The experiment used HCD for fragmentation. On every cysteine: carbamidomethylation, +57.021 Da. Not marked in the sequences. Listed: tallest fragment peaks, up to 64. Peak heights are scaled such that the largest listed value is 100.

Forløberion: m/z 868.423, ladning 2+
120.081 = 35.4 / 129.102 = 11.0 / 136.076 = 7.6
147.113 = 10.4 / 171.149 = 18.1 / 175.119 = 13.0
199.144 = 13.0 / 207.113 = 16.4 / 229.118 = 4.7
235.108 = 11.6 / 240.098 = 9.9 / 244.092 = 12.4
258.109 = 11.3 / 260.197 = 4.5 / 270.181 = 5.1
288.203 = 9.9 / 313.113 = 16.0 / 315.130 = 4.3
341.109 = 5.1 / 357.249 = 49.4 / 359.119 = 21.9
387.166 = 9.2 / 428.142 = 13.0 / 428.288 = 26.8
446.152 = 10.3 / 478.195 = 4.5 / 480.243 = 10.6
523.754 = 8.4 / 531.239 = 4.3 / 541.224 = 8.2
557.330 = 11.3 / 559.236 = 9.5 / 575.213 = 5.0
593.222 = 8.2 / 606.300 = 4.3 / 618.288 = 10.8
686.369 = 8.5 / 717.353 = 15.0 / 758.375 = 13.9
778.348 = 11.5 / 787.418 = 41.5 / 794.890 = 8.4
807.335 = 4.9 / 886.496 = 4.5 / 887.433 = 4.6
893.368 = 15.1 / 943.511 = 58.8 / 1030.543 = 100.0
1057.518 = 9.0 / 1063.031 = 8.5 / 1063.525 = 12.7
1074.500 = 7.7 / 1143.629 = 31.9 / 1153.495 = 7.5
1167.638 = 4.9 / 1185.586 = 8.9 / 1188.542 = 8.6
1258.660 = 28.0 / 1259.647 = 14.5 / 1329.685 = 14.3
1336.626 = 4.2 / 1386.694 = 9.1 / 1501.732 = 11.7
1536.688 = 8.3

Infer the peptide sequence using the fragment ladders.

A neutral mass of 1734.831 Da follows from the precursor at m/z 868.423 with charge 2+.

y series, read from the C-terminus, starting from water plus a proton (19.018):
y1 147.113: +128.095 = K
y2 260.197: +113.084 = L/I
y3 357.249: +97.052 = P
y4 428.288: +71.039 = A
y5 557.330: +129.042 = E
y6 686.369: +129.039 = E
y7 787.418: +101.049 = T
y8 886.496: +99.078 = V
y9 943.511: +57.015 = G
y10 1030.543: +87.032 = S
y11 1143.629: +113.086 = L/I
y12 1258.660: +115.031 = D
y13 1329.685: +71.025 = A
y15 1501.732: +172.047 = maybe D + G; order not shown
Interval from the last y ion to the full peptide (MH+): 234.11 = maybe A + Y, or F + S, or H + P; order not shown

In the b series, reading runs from the N-terminus and begins at a proton (1.007):
b2 235.108: +234.101 = maybe A + Y, or F + S, or H + P; order not shown
b 478.195: +243.087 = maybe D + Q, or E + N, or G + W; order not shown
b 593.222: +115.027 = D

Result: [234.101][172.047]ADLSGVTEEAPLK, incomplete where a mass is shown. Mass does not tell L from I, so L stands for either.

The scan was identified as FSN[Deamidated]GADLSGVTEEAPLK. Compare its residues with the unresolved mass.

FS weighs 234.100, for the gap of 234.101.
N[Deamidated]G weighs 172.048, for the gap of 172.047.
Its calculated mass is 1734.831 Da, and the precursor gives 1734.831.

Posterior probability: 0.99
Peak assignments: 120.081 (Imm-F), 129.102 (y1-H2O), 147.113 (y1), 207.113 (a2), 229.118 (int DL), 235.108 (b2), 244.092 (int N[Deamidated]GA), 260.197 (y2), 357.249 (y3), 359.119 (int N[Deamidated]GAD), 428.288 (y4), 478.195 (b5), 557.330 (y5), 575.213 (b6-H2O), 593.222 (b6), 686.369 (y6), 787.418 (y7), 794.890 (y16++), 886.496 (y8), 943.511 (y9), 1030.543 (y10), 1143.629 (y11), 1258.660 (y12), 1329.685 (y13), 1501.732 (y15)